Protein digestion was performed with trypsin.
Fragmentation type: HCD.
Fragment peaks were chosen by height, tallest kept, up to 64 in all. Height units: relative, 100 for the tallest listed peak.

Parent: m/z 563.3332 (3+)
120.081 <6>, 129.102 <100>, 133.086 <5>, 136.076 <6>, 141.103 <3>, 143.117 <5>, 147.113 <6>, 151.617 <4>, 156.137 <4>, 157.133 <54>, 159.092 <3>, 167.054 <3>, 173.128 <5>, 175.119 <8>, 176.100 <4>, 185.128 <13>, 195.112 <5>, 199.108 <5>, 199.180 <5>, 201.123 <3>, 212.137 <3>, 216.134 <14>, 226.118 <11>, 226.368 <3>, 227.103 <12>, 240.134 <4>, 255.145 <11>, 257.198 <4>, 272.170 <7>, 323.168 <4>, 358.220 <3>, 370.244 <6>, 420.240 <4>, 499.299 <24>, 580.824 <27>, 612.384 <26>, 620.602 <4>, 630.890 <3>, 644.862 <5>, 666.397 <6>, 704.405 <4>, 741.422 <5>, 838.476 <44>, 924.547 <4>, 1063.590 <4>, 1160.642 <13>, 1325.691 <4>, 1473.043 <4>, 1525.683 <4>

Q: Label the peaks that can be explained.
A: 175.119 y1, 272.170 y2, 499.299 y5, 612.384 y6, 741.422 y7, 838.476 y8, 1063.590 y10, 1160.642 y11, 580.824 y11^2, 185.128 b2, 255.145 y2-NH3, 157.133 a2, 173.128 internal-LS-CO, 195.112 internal-PP, 199.108 internal-PE-CO, 201.123 internal-LS, 216.134 internal-SK, 226.118 internal-PQ, 227.103 internal-PE, 257.198 internal-KK

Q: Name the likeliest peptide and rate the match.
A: ALSKKPPQPELGGLPR - 0.99

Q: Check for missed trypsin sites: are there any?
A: 1; cleavage was missed after K4.